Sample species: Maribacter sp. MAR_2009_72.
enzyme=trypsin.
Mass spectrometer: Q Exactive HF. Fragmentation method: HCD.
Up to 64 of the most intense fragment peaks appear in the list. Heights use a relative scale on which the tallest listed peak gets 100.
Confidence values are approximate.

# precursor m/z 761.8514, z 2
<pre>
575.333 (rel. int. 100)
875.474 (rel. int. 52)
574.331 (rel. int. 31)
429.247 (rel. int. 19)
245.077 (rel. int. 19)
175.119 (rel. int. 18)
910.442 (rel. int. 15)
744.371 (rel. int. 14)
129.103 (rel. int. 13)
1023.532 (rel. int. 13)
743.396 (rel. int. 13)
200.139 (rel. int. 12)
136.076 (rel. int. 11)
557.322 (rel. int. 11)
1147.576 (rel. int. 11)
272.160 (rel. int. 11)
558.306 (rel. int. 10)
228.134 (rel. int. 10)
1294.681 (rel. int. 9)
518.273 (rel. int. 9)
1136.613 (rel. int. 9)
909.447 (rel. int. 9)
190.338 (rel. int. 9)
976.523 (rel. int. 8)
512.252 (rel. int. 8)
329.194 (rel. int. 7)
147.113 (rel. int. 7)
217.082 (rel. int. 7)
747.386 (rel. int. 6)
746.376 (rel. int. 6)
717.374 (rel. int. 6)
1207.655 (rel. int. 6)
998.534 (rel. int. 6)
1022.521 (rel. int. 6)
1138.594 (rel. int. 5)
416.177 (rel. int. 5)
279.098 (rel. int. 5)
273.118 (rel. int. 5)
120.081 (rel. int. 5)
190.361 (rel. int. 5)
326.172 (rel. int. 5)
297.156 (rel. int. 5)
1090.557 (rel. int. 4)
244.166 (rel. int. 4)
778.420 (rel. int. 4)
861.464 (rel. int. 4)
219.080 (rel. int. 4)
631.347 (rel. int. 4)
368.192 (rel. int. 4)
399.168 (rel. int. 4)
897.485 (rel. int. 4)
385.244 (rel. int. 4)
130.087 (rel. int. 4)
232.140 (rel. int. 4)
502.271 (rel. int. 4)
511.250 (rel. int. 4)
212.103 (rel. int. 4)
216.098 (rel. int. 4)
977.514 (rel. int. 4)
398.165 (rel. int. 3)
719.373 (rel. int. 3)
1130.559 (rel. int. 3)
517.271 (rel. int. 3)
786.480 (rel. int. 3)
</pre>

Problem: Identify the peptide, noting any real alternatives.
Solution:
1) DEMGNTPFLNAASR	99%

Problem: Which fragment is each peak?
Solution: 120.081 -> immonium F | 175.119 -> y1 | 217.082 -> a2 | 245.077 -> b2 | 273.118 -> int(GNT) | 518.273 -> y5 | 631.347 -> y6 | 778.420 -> y7 | 875.474 -> y8 | 976.523 -> y9 | 1090.557 -> y10 | 1130.559 -> y11-NH3 | 1147.576 -> y11
Probable co-eluting peptide: NLSALLYTQTSPGR, 2+, precursor 760.91. Ions: 228.134 -> b2 | 232.140 -> y2 | 329.194 -> y3 | 517.271 -> y5 | 746.376 -> y7 | 909.447 -> y8 | 1022.521 -> y9